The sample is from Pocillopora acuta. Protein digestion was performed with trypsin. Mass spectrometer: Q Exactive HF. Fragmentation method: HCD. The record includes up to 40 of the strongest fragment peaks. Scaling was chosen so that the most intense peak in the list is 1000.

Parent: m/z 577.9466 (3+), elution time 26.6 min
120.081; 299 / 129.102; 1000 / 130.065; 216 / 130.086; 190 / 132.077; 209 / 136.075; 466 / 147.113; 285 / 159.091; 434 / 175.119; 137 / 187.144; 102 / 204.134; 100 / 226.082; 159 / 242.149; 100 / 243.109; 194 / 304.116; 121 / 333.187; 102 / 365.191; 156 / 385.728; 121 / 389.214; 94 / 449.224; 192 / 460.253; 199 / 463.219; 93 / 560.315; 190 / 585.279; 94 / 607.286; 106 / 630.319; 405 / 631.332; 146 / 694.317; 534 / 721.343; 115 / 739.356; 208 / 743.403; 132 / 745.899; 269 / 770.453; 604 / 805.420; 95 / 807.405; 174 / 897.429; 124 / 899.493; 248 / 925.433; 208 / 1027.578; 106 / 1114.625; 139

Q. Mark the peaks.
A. 147.113 -> y1, 204.134 -> y2, 389.214 -> y4, 460.253 -> y5, 607.286 -> y6, 694.317 -> y7, 807.405 -> y8, 365.191 -> b3, 585.279 -> b5, 739.356 -> b7, 925.433 -> b8, 463.219 -> b8++, 129.102 -> y1-H2O, 130.086 -> y1-NH3, 630.319 -> y7-CH4SO, 743.403 -> y8-CH4SO, 721.343 -> b7-H2O, 243.109 -> internal NAG, 136.075 -> imm. Y, 159.091 -> imm. W

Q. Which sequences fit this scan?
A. LNHYGPGWLSM[Oxidation]ANAGK, very strong, 99%

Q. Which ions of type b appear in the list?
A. b3, b5, b7 and b8.